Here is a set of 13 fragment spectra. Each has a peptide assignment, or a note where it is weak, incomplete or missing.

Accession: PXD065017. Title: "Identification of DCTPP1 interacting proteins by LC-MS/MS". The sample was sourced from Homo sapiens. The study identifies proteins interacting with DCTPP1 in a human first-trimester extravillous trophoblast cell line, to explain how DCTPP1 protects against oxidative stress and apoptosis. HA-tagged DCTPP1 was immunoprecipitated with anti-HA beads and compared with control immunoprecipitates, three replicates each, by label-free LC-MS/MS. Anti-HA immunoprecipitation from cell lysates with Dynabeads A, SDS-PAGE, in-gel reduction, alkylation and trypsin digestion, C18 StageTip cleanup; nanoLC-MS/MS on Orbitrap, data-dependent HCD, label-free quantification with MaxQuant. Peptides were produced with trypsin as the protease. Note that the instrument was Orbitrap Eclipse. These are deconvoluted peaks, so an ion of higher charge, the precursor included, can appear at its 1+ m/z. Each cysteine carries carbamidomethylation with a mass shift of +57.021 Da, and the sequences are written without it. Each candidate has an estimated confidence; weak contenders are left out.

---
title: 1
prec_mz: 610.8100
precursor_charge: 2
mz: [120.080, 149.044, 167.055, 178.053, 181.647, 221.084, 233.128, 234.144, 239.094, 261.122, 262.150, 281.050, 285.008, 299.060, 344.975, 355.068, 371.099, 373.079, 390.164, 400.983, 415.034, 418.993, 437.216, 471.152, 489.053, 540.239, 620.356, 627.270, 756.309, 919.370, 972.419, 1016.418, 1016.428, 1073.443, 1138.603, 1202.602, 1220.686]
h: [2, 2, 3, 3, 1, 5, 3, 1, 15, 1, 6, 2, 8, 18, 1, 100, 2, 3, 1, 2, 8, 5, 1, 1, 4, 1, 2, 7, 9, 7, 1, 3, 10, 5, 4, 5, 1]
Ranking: {"QPM[Oxidation]DLSSVISK": "tentative, 60%"}
Assigned peaks:
ion	m/z
y2	234.144
b4-NH3	471.152
y6	620.356

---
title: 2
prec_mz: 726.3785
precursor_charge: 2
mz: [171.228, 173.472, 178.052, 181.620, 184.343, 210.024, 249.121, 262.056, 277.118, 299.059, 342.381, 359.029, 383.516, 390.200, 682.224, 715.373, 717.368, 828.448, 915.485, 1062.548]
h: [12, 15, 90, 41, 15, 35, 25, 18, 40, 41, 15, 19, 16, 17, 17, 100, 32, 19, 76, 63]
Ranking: {"EFLFSLPDKEAR": "good, 90%"}
Precursor error: -2.2 ppm
Share of listed intensity explained: 53%
Cleavages seen: 5 of 11
Assigned peaks:
ion	m/z
a2	249.121
b2	277.118
b3	390.200
y6	715.373
p-H2O++	717.368
y7	828.448
y8	915.485
y9	1062.548

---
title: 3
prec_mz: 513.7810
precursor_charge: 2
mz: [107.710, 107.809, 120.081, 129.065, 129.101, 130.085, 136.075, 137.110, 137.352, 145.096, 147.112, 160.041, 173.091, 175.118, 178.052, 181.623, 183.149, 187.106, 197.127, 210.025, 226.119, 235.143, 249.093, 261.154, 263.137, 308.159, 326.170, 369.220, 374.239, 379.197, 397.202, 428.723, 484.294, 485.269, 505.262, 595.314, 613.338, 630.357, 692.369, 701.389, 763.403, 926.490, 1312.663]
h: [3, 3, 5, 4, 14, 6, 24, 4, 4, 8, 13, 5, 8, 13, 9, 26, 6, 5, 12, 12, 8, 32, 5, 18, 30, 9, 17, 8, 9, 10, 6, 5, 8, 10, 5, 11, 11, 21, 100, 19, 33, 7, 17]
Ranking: {"[Gln->pyro-Glu]-QITAQQINK": "firm, 99%"}
Precursor error: -3.0 ppm
Share of listed intensity explained: 29%
Cleavages seen: 5 of 8
Assigned peaks:
ion	m/z
y1-H2O	129.101
y1-NH3	130.085
y1	147.112
a2	197.127
y2	261.154
b3-H2O	308.159
b3	326.170
y3	374.239
b4-H2O	379.197
b4	397.202
y4-NH3	485.269
p-NH3++	505.262
y5	630.357
y6	701.389

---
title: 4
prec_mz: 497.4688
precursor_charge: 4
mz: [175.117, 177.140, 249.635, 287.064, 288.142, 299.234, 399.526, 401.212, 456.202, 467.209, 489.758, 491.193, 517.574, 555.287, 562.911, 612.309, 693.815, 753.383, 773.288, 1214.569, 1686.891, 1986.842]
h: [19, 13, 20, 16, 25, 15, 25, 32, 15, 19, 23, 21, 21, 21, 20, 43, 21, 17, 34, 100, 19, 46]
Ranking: {"DGQHYGDDRHGHGGPPER": "good, 90%"}
Precursor error: -0.8 ppm
Share of listed intensity explained: 61%
Cleavages seen: 8 of 17
Assigned peaks:
ion	m/z
y1	175.117
y4++	249.635
y3	401.212
y5	555.287
y15+++	562.911
y6	612.309
y13++	693.815
b7	773.288
y11	1214.569
p	1986.842

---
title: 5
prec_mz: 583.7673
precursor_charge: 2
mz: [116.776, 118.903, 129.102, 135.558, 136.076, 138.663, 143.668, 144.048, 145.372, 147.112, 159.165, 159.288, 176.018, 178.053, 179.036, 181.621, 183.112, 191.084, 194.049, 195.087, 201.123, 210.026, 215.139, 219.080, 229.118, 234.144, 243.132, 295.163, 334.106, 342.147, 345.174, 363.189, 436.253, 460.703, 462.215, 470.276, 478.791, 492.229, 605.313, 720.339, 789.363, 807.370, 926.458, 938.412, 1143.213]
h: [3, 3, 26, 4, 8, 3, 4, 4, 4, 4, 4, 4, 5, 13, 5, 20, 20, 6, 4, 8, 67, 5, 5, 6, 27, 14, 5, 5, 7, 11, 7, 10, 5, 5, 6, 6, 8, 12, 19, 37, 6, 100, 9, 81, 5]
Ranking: {"EVMSDLEESK": "firm, 99%"}
Precursor error: +2.4 ppm
Share of listed intensity explained: 73%
Cleavages seen: 8 of 9
Assigned peaks:
ion	m/z
y1-H2O	129.102
y1	147.112
internal-MS-CO	191.084
a2	201.123
internal-LE-CO	215.139
internal-MS	219.080
b2	229.118
y2	234.144
internal-LE	243.132
internal-MSD	334.106
b3-H2O	342.147
y3-H2O	345.174
y3	363.189
y8-H2O++	460.703
y4	492.229
y5	605.313
y6	720.339
y7-H2O	789.363
y7	807.370
y8	938.412

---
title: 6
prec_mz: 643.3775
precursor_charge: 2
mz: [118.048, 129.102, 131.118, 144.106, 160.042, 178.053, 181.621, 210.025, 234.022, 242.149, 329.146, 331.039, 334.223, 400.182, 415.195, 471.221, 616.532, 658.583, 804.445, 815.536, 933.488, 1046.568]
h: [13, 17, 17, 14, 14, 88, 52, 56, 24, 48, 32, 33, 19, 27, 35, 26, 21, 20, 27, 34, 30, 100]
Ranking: {"LQNDKAKLEVK": "tentative, 60%"}
Assigned peaks:
ion	m/z
y1-H2O	129.102
b2	242.149
b4	471.221
y7	815.536

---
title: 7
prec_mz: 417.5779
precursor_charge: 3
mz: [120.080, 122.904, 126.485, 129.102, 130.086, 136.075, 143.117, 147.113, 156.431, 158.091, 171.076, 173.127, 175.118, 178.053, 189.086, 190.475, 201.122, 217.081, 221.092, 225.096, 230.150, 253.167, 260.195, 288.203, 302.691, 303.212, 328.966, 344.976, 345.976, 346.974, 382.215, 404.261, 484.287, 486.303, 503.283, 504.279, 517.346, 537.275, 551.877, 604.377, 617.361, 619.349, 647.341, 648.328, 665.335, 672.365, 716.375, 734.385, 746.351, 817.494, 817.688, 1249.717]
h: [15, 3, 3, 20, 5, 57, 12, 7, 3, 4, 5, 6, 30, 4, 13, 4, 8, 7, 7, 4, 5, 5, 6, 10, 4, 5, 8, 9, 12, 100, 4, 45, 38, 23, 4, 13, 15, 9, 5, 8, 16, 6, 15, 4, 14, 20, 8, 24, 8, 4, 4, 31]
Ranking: {"IRVDYSITKR": "firm, 99%"}
Precursor error: -1.9 ppm
Share of listed intensity explained: 37%
Cleavages seen: 6 of 9
Assigned peaks:
ion	m/z
imm(Y)	136.075
y1-NH3	158.091
y1	175.118
b2-NH3	253.167
y5++	302.691
y2	303.212
y3	404.261
b4	484.287
y4	517.346
y5	604.377
b5	647.341
b6-H2O	716.375
b6	734.385

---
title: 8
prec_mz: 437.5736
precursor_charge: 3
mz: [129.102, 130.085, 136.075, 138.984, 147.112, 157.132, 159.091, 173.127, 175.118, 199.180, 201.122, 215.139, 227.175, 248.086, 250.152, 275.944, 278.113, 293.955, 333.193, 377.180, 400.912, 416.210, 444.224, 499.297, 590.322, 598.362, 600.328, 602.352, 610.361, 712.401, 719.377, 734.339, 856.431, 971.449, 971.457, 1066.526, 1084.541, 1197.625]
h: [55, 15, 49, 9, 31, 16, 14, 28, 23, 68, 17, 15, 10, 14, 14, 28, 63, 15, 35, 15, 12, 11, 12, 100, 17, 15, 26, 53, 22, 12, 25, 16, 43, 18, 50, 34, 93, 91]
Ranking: {"ILLDHEKEWK": "firm, 99%"}
Precursor error: -3.1 ppm
Share of listed intensity explained: 49%
Cleavages seen: 7 of 9
Assigned peaks:
ion	m/z
y1-H2O	129.102
y1-NH3	130.085
y1	147.112
imm(W)	159.091
a2	199.180
b2	227.175
y2	333.193
y3-H2O	444.224
y5	719.377
y6	856.431
y7	971.457
y8-H2O	1066.526
y8	1084.541
y9	1197.625

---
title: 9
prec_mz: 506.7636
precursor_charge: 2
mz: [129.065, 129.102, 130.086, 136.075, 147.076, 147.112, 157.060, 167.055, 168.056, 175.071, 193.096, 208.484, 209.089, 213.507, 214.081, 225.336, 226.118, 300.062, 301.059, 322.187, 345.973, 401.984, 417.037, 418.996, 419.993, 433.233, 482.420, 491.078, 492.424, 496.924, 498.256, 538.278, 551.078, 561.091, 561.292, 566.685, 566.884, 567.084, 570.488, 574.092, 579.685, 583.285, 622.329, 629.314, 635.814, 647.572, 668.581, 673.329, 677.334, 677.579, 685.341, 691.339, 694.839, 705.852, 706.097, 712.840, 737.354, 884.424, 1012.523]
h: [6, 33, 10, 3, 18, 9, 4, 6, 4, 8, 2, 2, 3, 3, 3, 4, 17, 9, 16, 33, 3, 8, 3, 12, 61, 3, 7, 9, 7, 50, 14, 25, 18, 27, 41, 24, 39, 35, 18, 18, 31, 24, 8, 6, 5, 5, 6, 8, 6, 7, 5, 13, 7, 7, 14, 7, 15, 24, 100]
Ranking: {"KFDGKDFR": "good, 90%"}
Precursor error: -1.1 ppm
Share of listed intensity explained: 22%
Cleavages seen: 4 of 7
Assigned peaks:
ion	m/z
y2	322.187
y5	622.329
b6-H2O	673.329
b6	691.339
y6	737.354
y7	884.424
p	1012.523

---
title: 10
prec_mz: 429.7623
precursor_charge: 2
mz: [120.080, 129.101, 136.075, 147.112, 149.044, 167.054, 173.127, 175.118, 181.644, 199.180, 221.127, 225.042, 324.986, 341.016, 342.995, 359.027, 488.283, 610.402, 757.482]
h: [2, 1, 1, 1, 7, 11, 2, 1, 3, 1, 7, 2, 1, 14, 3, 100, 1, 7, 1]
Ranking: {"TFLRPPK": "good, 90%"}
Precursor error: -2.6 ppm
Share of listed intensity explained: 11%
Cleavages seen: 3 of 6
Assigned peaks:
ion	m/z
imm(F)	120.080
y1-H2O	129.101
y1	147.112
a2	221.127
y5	610.402
y6	757.482

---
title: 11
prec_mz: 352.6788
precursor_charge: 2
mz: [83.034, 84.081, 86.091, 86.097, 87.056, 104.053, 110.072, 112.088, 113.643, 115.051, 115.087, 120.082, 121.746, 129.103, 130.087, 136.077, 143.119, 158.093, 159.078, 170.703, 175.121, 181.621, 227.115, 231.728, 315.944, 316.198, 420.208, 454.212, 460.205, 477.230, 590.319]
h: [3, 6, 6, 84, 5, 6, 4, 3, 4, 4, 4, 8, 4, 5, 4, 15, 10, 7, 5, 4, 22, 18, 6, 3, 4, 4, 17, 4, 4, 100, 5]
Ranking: {"GGLGGGMR": "firm, 98%"}
Precursor error: -0.7 ppm
Share of listed intensity explained: 68%
Cleavages seen: 4 of 7
Assigned peaks:
ion	m/z
imm(L/I)	86.097
a2	87.056
imm(M)	104.053
imm(R-NH3)	112.088
b2	115.051
y1-NH3	158.093
y1	175.121
y4	420.208
y5-NH3	460.205
y5	477.230
y6	590.319

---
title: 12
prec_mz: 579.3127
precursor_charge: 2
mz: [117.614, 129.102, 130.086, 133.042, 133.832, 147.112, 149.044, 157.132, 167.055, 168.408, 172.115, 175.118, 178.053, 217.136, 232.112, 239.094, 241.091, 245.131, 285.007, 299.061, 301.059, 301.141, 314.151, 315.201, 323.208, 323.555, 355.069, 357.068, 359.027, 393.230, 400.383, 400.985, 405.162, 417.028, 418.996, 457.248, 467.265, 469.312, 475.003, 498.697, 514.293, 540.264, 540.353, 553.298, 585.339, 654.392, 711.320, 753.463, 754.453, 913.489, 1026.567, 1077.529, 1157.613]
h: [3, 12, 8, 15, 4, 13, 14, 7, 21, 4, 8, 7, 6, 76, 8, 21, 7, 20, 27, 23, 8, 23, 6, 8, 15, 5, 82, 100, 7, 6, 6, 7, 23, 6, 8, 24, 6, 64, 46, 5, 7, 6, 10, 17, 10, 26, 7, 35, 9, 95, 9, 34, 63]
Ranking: {"MLCVNAPPKK": "firm, 99%"}
Precursor error: +1.0 ppm
Share of listed intensity explained: 47%
Cleavages seen: 7 of 9
Assigned peaks:
ion	m/z
y1-H2O	129.102
y1-NH3	130.086
imm(C(cam))	133.042
y1	147.112
a2	217.136
b2	245.131
internal-PPK	323.208
b3	405.162
y8++	457.248
y4	469.312
y5	540.353
y6	654.392
y7	753.463
y8	913.489
y9	1026.567
p	1157.613

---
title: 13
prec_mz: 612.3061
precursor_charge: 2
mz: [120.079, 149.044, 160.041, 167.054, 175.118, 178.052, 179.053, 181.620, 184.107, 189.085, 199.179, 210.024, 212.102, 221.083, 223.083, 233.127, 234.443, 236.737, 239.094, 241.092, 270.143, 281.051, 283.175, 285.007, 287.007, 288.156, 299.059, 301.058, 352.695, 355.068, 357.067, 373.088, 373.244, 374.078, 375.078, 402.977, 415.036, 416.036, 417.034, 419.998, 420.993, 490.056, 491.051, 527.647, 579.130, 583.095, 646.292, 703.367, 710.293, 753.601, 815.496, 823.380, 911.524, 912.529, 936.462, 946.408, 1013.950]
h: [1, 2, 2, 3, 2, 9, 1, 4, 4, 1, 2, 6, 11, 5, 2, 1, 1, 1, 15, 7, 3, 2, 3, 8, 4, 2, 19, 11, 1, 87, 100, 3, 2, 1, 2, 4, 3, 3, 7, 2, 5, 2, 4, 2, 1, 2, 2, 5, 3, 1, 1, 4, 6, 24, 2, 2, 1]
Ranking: {"TSVLLEQM[Oxidation]MR": "tentative, 50%", "TSVLLEQMM[Oxidation]R": "tentative, 40%"}
The fragments leave the site open.
Assigned peaks for the first candidate:
ion	m/z
y1	175.118
b2	189.085
b3-H2O	270.143
b3	288.156
y5-CH4SO	646.292
y5	710.293
y6	823.380
y7	936.462